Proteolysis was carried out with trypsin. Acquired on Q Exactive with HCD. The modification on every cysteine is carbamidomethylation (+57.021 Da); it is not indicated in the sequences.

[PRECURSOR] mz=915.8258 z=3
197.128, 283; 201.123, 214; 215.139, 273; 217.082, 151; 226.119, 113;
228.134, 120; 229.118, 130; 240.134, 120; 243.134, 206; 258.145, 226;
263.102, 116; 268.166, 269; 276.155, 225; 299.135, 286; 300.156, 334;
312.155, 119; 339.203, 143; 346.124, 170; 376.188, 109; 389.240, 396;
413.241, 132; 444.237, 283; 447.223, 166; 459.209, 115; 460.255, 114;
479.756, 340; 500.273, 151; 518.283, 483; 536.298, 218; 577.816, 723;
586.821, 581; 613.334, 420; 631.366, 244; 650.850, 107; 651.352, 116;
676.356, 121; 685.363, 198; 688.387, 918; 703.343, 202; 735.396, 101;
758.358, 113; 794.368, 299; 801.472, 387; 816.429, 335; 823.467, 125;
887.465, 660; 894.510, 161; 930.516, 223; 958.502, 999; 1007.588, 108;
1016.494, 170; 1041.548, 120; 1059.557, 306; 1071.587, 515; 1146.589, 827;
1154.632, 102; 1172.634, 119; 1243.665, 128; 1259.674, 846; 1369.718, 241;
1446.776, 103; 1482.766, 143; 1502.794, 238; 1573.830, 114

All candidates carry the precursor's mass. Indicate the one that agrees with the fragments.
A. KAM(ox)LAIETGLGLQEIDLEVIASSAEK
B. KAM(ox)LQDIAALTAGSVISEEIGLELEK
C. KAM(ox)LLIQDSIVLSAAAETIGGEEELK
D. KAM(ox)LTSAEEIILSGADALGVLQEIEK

B
Count the b and y ions that match: 2 for A, 25 for B, 3 for C and 4 for D.

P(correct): 0.99
Ions assigned:
958.502 b(9)
688.387 y(6)
1259.674 y(11)
1146.589 y(10)
577.816 b(11)-H2O^2
887.465 b(8)
586.821 b(11)^2
1071.587 b(10)
518.283 y(4)
613.334 b(12)-H2O^2
389.240 y(3)
801.472 y(7)
479.756 b(9)^2
816.429 b(7)
300.156 int DIA
1059.557 y(9)
197.128 int LT-H2O
444.237 b(8)^2
215.139 int LT
631.366 y(5)
1369.718 b(14)-H2O
1502.794 y(14)
258.145 y(2)-H2O
276.155 y(2)
930.516 y(8)
536.298 b(10)^2
201.123 int IS
243.134 int EI
703.343 b(6)
685.363 b(14)-H2O^2
346.124 int SEE
894.510 b(9)-CH4SO
500.273 y(4)-H2O
217.082 int SE
413.241 int EIGL
229.118 int DI
1243.665 b(12)
823.467 b(8)-CH4SO
1041.548 y(9)-H2O
1172.634 b(11)
651.352 b(13)^2 iso1
459.209 int ISEE
1573.830 y(15)
460.255 b(4)
1007.588 b(10)-CH4SO
650.850 b(13)^2
1154.632 b(11)-H2O